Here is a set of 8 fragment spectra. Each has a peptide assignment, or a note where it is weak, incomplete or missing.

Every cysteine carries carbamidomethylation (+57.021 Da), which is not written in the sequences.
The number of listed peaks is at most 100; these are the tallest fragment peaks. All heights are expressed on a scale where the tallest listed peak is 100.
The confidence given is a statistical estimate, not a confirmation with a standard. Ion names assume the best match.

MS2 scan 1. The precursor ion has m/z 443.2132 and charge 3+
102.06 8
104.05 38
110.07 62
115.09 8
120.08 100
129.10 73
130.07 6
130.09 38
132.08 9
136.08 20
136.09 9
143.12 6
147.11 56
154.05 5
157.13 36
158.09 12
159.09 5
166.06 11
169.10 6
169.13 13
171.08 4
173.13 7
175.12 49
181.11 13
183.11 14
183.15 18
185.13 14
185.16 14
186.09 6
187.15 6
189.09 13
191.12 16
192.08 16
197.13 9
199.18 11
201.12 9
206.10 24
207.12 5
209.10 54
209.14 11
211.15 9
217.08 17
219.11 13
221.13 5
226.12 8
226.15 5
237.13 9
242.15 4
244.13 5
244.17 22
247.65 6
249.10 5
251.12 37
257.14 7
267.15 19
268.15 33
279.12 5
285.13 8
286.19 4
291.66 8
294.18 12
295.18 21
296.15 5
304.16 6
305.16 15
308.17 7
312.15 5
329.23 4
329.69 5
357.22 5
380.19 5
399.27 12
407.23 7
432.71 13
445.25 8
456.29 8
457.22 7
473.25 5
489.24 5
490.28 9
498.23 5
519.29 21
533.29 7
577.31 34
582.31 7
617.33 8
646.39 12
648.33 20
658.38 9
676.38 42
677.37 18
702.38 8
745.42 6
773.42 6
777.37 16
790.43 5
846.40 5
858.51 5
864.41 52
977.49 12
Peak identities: 102.06 [imm(E)]; 104.05 [imm(M)]; 120.08 [imm(F)]; 158.09 [y1-17]; 175.12 [y1]; 251.12 [a2]; 279.12 [b2]; 304.16 [y2]; 380.19 [y6-18^2+]; 432.71 [y7^2+]; 489.24 [y8^2+]; 519.29 [y4]; 648.33 [y5]; 777.37 [y6]; 846.40 [y7-18]; 864.41 [y7]; 977.49 [y8]
Possible sequences:
* MFALSEESKER via the M+1 peak: 0.90

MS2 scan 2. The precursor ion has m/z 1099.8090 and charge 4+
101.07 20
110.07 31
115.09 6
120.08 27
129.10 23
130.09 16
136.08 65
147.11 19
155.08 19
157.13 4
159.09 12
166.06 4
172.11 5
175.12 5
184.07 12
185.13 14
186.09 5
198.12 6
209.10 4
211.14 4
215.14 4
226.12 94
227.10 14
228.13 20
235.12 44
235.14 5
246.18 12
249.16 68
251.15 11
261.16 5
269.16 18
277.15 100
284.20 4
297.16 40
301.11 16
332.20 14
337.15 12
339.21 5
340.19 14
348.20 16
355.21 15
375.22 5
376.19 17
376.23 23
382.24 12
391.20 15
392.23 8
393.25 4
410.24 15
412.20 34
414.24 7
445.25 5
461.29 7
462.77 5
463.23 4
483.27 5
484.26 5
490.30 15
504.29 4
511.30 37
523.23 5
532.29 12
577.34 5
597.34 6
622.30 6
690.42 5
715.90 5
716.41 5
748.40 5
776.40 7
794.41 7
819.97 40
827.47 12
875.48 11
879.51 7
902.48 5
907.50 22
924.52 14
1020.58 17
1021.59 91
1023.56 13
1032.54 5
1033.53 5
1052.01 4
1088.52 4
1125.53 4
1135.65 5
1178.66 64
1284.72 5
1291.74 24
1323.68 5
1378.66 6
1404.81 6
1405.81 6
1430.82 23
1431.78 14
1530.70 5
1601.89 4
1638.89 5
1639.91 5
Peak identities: 101.07 [imm(Q)]; 110.07 [imm(H)]; 120.08 [imm(F)]; 129.10 [y1-18]; 130.09 [y1-17]; 136.08 [imm(Y)]; 147.11 [y1]; 155.08 [internal-PG]; 157.13 [internal-AL-28]; 159.09 [imm(W)]; 185.13 [internal-AL]; 198.12 [internal-QP-28]; 211.14 [internal-LP]; 226.12 [internal-QP]; 227.10 [internal-PE]; 228.13 [internal-VQ]; 235.12 [internal-PH]; 246.18 [y2]; 249.16 [a2]; 251.15 [internal-HL]; 277.15 [b2]; 297.16 [internal-APGA]; 340.19 [internal-PEL]; 348.20 [internal-PHL]; 376.23 [b3]; 391.20 [internal-YVQ]; 393.25 [y3]; 410.24 [internal-PGAAL]; 412.20 [internal-PQW]; 414.24 [y7^2+]; 445.25 [y13^3+]; 462.77 [y8^2+]; 490.30 [y4]; 504.29 [b4]; 511.30 [y9^2+]; 532.29 [internal-PPHLS]; 577.34 [y5]; 690.42 [y6]; 715.90 [y14^2+]; 827.47 [y7]; 902.48 [y25^3+]; 907.50 [y8-17]; 924.52 [y8]; 1021.59 [y9]; 1430.82 [y14]; 1530.70 [b25^2+]
Possible sequences:
* IYVQPQWVWDCVNDEELKSPELYAPGAALPPHLSPFVK via the M+3 peak: 0.75
* IYVQPQWVWDCVN(+0.98)DEELKSPELYAPGAALPPHLSPFVK via the M+2 peak: 0.10
A deamidated peptide is hard to tell from a heavier isotope of the unmodified one.

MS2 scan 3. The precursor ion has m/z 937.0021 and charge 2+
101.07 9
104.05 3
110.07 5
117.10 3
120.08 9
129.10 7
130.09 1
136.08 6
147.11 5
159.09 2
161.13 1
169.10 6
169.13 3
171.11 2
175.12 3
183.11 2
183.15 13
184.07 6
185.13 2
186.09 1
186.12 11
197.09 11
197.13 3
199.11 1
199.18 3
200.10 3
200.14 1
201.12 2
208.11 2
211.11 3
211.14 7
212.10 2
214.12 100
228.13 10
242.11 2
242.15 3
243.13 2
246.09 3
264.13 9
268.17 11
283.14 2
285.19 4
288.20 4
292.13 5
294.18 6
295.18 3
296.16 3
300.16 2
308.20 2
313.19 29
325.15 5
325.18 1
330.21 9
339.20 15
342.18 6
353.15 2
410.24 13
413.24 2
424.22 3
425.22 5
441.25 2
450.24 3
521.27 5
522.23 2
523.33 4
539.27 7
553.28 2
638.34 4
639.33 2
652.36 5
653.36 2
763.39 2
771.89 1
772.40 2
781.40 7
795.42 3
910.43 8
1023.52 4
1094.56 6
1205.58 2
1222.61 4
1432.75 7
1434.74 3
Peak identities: 101.07 [imm(Q)]; 104.05 [imm(M)]; 120.08 [imm(F)]; 129.10 [y1-18]; 130.09 [y1-17]; 147.11 [y1]; 183.15 [internal-PI-28]; 185.13 [internal-AI]; 186.12 [a2]; 197.09 [b2-17]; 200.10 [internal-QA]; 200.14 [internal-VQ-28]; 211.14 [internal-PI]; 214.12 [b2]; 228.13 [internal-VQ]; 242.15 [internal-IQ]; 243.13 [internal-IE]; 246.09 [internal-NM]; 285.19 [a3]; 294.18 [y2]; 295.18 [b3-18]; 296.16 [b3-17]; 313.19 [b3]; 325.18 [internal-VQP]; 339.20 [internal-QPI]; 342.18 [internal-NVQ]; 410.24 [internal-PIQA]; 424.22 [b4-17]; 425.22 [y3]; 441.25 [b4]; 521.27 [b5-17]; 522.23 [y4-17]; 523.33 [internal-PIQAI]; 539.27 [y4]; 638.34 [y5]; 652.36 [internal-PIQAIE]; 763.39 [y6-18]; 771.89 [y13-18^2+]; 772.40 [y13-17^2+]; 781.40 [y6]; 910.43 [y7]; 1023.52 [y8]; 1094.56 [y9]; 1205.58 [y10-17]; 1222.61 [y10]; 1432.75 [y12]
Possible sequences:
* VNVQPIQAIEE(+14.02)VNMFK: 0.90

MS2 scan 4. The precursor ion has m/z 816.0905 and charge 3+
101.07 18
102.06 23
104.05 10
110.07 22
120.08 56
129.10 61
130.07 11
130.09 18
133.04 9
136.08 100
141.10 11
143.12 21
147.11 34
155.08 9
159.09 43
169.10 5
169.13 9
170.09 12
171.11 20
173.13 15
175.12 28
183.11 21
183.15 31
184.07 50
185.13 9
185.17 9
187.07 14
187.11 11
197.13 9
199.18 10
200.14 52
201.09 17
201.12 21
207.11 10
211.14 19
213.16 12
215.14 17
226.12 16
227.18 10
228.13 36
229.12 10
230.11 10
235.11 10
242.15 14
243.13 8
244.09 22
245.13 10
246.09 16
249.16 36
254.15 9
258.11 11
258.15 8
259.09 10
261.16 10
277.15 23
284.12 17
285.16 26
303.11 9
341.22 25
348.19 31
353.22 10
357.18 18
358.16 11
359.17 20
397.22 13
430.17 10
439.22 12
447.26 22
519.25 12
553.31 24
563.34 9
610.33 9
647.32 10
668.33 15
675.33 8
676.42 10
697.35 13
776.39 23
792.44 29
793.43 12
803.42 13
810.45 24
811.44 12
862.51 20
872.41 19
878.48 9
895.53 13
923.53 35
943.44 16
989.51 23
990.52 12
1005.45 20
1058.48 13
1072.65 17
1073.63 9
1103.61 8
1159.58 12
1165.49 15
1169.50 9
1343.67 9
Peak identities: 101.07 [imm(Q)]; 102.06 [imm(E)]; 129.10 [y1-18]; 130.09 [y1-17]; 136.08 [imm(Y)]; 147.11 [y1]; 159.09 [imm(W)]; 175.12 [b3-18^2+]; 244.09 [internal-ADG]; 258.11 [internal-AEG]; 258.15 [internal-GLS]; 261.16 [y2]; 277.15 [b5^2+]; 284.12 [internal-PAD]; 341.22 [internal-QIV]; 348.19 [y3]; 357.18 [internal-DQI]; 397.22 [b8-17^2+]; 430.17 [internal-WDQ]; 447.26 [y4]; 553.31 [b5]; 610.33 [b6]; 792.44 [b8-18]; 793.43 [b8-17]; 803.42 [y7]; 810.45 [b8]; 923.53 [b9]; 989.51 [y8]
Possible sequences:
* RIPADGLSIYAEGIWDQIVSNK via the M+1 peak: 0.98

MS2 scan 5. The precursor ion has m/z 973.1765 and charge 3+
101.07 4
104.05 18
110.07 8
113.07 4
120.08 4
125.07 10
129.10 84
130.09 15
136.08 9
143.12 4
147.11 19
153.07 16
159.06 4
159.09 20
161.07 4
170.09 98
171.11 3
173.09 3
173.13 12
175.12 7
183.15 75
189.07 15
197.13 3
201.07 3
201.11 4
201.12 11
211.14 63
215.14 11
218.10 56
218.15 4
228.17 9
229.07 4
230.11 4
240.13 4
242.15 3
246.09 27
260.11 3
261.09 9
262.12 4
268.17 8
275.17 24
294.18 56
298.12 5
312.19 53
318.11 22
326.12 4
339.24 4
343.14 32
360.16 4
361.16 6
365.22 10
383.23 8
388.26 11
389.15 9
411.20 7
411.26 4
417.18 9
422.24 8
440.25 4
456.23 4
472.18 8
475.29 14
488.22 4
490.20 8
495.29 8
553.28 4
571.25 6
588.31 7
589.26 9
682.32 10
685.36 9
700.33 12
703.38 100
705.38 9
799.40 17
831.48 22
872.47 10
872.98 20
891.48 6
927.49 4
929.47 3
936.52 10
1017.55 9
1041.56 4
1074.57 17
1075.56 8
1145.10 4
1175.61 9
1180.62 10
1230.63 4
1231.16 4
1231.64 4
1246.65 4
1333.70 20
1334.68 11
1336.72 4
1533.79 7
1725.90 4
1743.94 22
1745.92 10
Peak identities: 104.05 [imm(M)]; 129.10 [y1-18]; 130.09 [y1-17]; 147.11 [y1]; 159.09 [imm(W)]; 201.12 [y2-17]; 218.10 [a2]; 218.15 [y2]; 229.07 [b2-17]; 230.11 [internal-TAG]; 242.15 [internal-IGA]; 246.09 [b2]; 260.11 [internal-AGM]; 275.17 [y3]; 294.18 [internal-PLT-18]; 312.19 [internal-PLT]; 318.11 [internal-GME]; 326.12 [b3-17]; 339.24 [internal-KPI]; 343.14 [b3]; 360.16 [internal-MEV]; 383.23 [internal-PLTA]; 388.26 [y4]; 389.15 [internal-AGME]; 411.26 [internal-PITV]; 417.18 [internal-GMEV]; 440.25 [internal-PLTAG]; 456.23 [b4]; 475.29 [y5]; 588.31 [y11^2+]; 685.36 [y7-18]; 703.38 [y7]; 831.48 [y8]; 872.47 [y17^2+]; 872.98 [y17^2+ isotope]; 936.52 [y18^2+]; 1017.55 [y9]; 1041.56 [y20-18^2+]; 1074.57 [y10]; 1175.61 [y11]; 1246.65 [y12]; 1333.70 [y13]; 1533.79 [y15]; 1743.94 [y17]
Possible sequences:
* NMPLTAGMEVKPITVSATGWKPMSIGAK via the M+2 peak: 0.99

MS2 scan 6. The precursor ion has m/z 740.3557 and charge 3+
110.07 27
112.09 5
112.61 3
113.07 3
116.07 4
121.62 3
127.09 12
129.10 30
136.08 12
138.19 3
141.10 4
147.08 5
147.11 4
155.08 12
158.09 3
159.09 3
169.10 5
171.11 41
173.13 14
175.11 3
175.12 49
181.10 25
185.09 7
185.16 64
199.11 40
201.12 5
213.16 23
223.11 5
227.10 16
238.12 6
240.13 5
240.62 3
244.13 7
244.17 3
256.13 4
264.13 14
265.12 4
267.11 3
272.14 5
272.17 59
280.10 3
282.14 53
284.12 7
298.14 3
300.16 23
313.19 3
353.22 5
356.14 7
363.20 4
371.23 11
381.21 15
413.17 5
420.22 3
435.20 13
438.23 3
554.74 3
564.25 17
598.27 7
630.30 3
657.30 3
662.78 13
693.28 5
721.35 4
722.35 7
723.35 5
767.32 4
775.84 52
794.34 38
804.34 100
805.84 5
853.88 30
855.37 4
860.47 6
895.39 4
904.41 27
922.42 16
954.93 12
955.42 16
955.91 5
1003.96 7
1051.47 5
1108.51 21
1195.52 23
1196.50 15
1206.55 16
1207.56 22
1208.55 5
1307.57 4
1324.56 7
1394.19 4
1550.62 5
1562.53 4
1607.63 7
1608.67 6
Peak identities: 112.09 [imm(R-17)]; 127.09 [internal-GP-28]; 155.08 [internal-GP]; 158.09 [y1-17]; 171.11 [internal-PT-28]; 173.13 [internal-TV-28]; 175.12 [y1]; 181.10 [internal-PT-18]; 185.16 [a2]; 199.11 [internal-PT]; 201.12 [internal-TV]; 213.16 [b2]; 227.10 [internal-PE]; 282.14 [internal-PTT-18]; 284.12 [internal-GPE]; 300.16 [internal-PTT]; 356.14 [internal-PEE]; 413.17 [internal-GPEE]; 435.20 [y3]; 554.74 [y9^2+]; 564.25 [y4]; 598.27 [y10^2+]; 662.78 [y11^2+]; 693.28 [y5]; 767.32 [y13-17^2+]; 775.84 [y13^2+]; 794.34 [y6]; 804.34 [y14^2+]; 853.88 [y15^2+]; 895.39 [y16-18^2+]; 904.41 [y16^2+]; 922.42 [y7]; 954.93 [y17^2+]; 1051.47 [y8]; 1108.51 [y9]; 1195.52 [y10]; 1324.56 [y11]
Possible sequences:
* VLPTTVGPEESGEKTEEMER via the M+1 peak: 0.99

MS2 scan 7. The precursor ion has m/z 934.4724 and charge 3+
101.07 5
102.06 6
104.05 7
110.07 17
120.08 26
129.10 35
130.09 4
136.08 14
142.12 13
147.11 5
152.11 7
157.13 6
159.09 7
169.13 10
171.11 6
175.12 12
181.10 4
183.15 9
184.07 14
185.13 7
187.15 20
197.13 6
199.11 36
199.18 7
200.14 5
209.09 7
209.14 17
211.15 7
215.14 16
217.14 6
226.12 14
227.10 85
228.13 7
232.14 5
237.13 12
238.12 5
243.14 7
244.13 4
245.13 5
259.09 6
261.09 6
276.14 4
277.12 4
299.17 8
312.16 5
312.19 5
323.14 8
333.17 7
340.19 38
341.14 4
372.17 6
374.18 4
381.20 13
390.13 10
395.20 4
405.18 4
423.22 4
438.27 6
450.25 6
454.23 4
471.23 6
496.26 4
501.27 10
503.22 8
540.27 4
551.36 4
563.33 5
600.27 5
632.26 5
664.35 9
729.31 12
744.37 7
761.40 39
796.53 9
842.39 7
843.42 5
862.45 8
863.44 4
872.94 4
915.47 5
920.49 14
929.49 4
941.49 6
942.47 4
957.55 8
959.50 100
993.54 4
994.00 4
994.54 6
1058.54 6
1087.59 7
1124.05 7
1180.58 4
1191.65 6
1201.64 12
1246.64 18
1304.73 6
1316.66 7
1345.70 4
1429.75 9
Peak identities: 102.06 [imm(E)]; 104.05 [imm(M)]; 136.08 [imm(Y)]; 175.12 [y1]; 187.15 [a2]; 197.13 [b2-18]; 215.14 [b2]; 232.14 [y2]; 312.19 [b3]; 340.19 [internal-PEI]; 372.17 [internal-EEI]; 374.18 [internal-EIM]; 381.20 [y7^2+]; 390.13 [internal-MEE]; 395.20 [y3]; 423.22 [b4-18]; 471.23 [internal-PEIM]; 496.26 [y4]; 503.22 [internal-EIME]; 664.35 [y6]; 729.31 [internal-PEIMEE]; 744.37 [y7-17]; 761.40 [y7]; 862.45 [y8]; 872.94 [y16^2+]; 920.49 [y17-18^2+]; 929.49 [y17^2+]; 941.49 [y9-18]; 942.47 [y9-17]; 959.50 [y9]; 994.00 [y18^2+]; 1058.54 [y19^2+]; 1087.59 [y10]; 1124.05 [y20^2+]; 1180.58 [y21^2+]; 1201.64 [y11]; 1316.66 [y12]; 1429.75 [y13]
Possible sequences:
* LTPEIMEEIESVLDNKPTPPATYGR via the M+1 peak: 0.99

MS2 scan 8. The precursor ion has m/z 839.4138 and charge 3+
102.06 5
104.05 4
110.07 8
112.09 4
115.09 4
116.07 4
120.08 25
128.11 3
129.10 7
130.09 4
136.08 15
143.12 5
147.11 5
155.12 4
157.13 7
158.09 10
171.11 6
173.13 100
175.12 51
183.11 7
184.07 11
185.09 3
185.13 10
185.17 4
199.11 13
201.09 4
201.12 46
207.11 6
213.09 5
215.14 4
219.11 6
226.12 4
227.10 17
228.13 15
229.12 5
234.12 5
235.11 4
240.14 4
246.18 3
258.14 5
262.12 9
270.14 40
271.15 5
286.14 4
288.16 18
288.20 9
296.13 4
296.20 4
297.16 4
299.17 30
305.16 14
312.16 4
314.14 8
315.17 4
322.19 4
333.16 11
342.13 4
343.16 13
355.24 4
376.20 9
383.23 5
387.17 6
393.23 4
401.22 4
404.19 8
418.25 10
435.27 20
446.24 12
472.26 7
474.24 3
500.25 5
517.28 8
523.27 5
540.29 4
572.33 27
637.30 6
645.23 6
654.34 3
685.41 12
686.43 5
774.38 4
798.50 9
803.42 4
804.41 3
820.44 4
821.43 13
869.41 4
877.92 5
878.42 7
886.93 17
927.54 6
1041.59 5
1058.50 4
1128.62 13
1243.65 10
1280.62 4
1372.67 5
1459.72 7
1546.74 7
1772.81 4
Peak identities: 102.06 [imm(E)]; 110.07 [imm(H)]; 112.09 [imm(R-17)]; 120.08 [imm(F)]; 143.12 [internal-IG-28]; 158.09 [y1-17]; 171.11 [internal-IG]; 173.13 [a2]; 175.12 [y1]; 183.11 [b2-18]; 185.09 [internal-DP-28]; 199.11 [internal-PE-28]; 201.12 [b2]; 213.09 [internal-DP]; 227.10 [internal-PE]; 228.13 [internal-IGG]; 229.12 [internal-LD]; 240.14 [internal-SIG-18]; 258.14 [internal-SIG]; 270.14 [b3-18]; 286.14 [internal-GLD]; 288.16 [b3]; 288.20 [y2]; 296.13 [internal-PES-18]; 314.14 [internal-PES]; 315.17 [internal-SIGG]; 342.13 [internal-DPE]; 343.16 [internal-GGLD]; 383.23 [b4-18]; 418.25 [y3-17]; 435.27 [y3]; 572.33 [y4]; 645.23 [internal-PESSED]; 685.41 [y5]; 798.50 [y6]; 877.92 [y15-18^2+]; 878.42 [y15-17^2+]; 886.93 [y15^2+]; 927.54 [y7]; 1041.59 [y8]; 1128.62 [y9]; 1243.65 [y10]; 1459.72 [y12]; 1546.74 [y13]
Possible sequences:
* SLSIGGLDPESSEDSNELLHFIR via the M+1 peak: 0.99

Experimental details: Sampled organism(s): Neurospora crassa. Sample details: strain: FGSC 2489; genotype: wild type; medium: Vogel's salts, pre-grown on 2% sucrose; treatment: D-galacturonic acid + L-rhamnose; dose: 1 mM each; time: 2 minute. Digest: trypsin. Measured on Q Exactive.